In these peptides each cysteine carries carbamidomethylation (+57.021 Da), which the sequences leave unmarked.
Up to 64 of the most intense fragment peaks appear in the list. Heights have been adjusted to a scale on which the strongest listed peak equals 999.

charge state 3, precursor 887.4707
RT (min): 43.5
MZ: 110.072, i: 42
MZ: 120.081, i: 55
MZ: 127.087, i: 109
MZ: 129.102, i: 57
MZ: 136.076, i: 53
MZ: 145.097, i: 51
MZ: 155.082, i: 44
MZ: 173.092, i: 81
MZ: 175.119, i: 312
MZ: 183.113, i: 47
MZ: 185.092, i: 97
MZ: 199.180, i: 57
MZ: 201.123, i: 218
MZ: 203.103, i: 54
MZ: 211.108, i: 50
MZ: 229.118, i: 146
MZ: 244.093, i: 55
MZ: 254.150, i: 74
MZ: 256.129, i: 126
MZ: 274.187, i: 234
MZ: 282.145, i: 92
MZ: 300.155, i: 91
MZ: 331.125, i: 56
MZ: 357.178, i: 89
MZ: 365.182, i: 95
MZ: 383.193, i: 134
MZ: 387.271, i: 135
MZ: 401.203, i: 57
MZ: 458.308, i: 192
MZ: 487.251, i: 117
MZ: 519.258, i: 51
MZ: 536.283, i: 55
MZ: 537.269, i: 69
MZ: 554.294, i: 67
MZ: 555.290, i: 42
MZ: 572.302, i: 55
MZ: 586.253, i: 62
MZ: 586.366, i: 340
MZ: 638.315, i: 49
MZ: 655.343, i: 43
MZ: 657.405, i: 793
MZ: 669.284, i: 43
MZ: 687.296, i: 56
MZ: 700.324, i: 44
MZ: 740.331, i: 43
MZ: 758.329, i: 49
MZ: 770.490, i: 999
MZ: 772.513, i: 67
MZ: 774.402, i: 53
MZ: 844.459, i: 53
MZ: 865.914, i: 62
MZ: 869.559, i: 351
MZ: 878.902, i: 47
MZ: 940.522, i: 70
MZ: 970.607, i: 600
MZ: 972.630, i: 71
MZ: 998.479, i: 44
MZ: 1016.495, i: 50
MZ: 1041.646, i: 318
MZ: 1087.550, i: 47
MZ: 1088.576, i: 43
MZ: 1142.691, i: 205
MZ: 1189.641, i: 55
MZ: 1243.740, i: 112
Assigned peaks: {"y1+ +R": 175.119, "y2+ +V": 274.187, "y3+ +L": 387.271, "y4+ +A": 458.308, "y5+ +Q": 586.366, "y6+ +A": 657.405, "y7+ +L": 770.490, "y8+ +V": 869.559, "y9+ +T": 970.607, "y10+ +A": 1041.646, "y11+ +T": 1142.691, "y12+ +T": 1243.740, "b2+ +EV": 229.118, "b3+ +A": 300.155, "b4+ +T": 401.203, "b2-H2O+": 211.108, "b3-H2O+": 282.145, "b4-H2O+": 383.193, "a2+": 201.123, "internal AT-CO": 145.097, "internal AT-H2O": 155.082, "internal AT": 173.092, "internal TT-H2O": 185.092, "internal TT": 203.103, "internal AGD": 244.093, "internal TND": 331.125, "internal DIAG": 357.178, "internal TK[Acetyl]TN": 487.251}
Hits:
1) EVATK[Acetyl]TNDIAGDGTTTATVLAQALVR selected as M+2 | probable
Modifications: acetylation on K5; Molecular formula: C112H192N32O42; Calculated monoisotopic mass: 2657.3872 Da; Matched intensity: 74%; From protein: Chaperonin GroEL 1 (groEL1, P40171); Position in protein: 75-100; Taxon: Streptomyces coelicolor

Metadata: Organism: Streptomyces coelicolor. Recorded for this sample: strain: M145; material: mycelium cells; medium: TSB with 50 mM glucose; time: log phase, 2 days. Enzymatic digestion was performed using trypsin. Instrument = Q Exactive HF-X; fragmentation = HCD.